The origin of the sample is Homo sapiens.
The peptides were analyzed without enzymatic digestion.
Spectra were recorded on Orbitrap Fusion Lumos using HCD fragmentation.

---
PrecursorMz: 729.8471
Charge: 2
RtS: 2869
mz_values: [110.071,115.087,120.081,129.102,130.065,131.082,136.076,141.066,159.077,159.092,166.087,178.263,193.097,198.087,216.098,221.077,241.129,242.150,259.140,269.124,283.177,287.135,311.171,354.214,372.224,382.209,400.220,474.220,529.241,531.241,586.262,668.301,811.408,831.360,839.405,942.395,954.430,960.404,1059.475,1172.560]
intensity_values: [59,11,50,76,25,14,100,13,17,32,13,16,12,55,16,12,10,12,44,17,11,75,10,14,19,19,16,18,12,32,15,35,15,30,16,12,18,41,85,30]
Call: GTGAIVEYHGPGVDS
Certainty: very high, 99%
Modified residues: none; Calculated monoisotopic mass: 1457.6787 Da; Precursor error: +0.7 ppm; Share of listed intensity explained: 70%; Bonds covered: 10 of 14; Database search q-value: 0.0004; Order not shown by the fragments: G1-T2, P11-V13, D14-S15
Fragment matches: 221.077 is y2; 474.220 is y5; 531.241 is y6; 668.301 is y7; 831.360 is y8; 960.404 is y9; 1059.475 is y10; 1172.560 is y11; 159.077 is b2; 216.098 is b3; 287.135 is b4; 400.220 is b5; 942.395 is y9-H2O; 141.066 is b2-H2O; 198.087 is b3-H2O; 269.124 is b4-H2O; 382.209 is b5-H2O; 131.082 is a2; 259.140 is a4; 372.224 is a5; 242.150 is int. GAI; 311.171 is int. GPGV; 529.241 is int. VEYH; 110.071 is immonium H; 136.076 is immonium Y